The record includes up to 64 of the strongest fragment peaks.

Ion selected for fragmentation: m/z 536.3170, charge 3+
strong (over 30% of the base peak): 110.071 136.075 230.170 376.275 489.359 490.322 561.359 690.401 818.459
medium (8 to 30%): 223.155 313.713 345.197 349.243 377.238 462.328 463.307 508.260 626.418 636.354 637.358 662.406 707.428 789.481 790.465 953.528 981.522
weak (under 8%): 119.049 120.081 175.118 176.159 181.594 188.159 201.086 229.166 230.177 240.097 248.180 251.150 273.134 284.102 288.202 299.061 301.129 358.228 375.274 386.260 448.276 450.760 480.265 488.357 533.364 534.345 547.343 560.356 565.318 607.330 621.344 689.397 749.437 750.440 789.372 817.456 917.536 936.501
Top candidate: [+229.1629]-FLAEQYHLK[+229.1629]
Confidence in the match: 99%
Close rivals: n/a
Explained intensity: 82%; Backbone bonds with an ion: 8 of 8; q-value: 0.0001; Measured neutral mass: 1605.929 Da; Order not fixed by the main ion series: none
Peak annotations:
ion	m/z
y1	376.275
y2	489.359
y3	626.418
y3++	313.713
y4	789.481
y5	917.536
b1	377.238
b2	490.322
b3	561.359
b4	690.401
b5	818.459
b6	981.522
y5-NH3++	450.760
b8-H2O++	607.330
a1	349.243
a2	462.328
a3	533.364
a4	662.406
a5	790.465
a6	953.528
int. AE	201.086
int. HL-CO	223.155
int. HL	251.150
int. YH-CO	273.134
int. YH	301.129
immonium H	110.071
immonium F	120.081
immonium Y	136.075
tag ion	230.170

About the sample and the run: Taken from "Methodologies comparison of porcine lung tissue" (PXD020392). The sample originates from Sus scrofa domesticus. Experimental condition: material: lung tissue; tmt mix: control and hydrogen sulfide inhalation lung samples; fraction: fraction 4. The proteins underwent trypsin digestion. These are HCD spectra acquired on Orbitrap Fusion Lumos.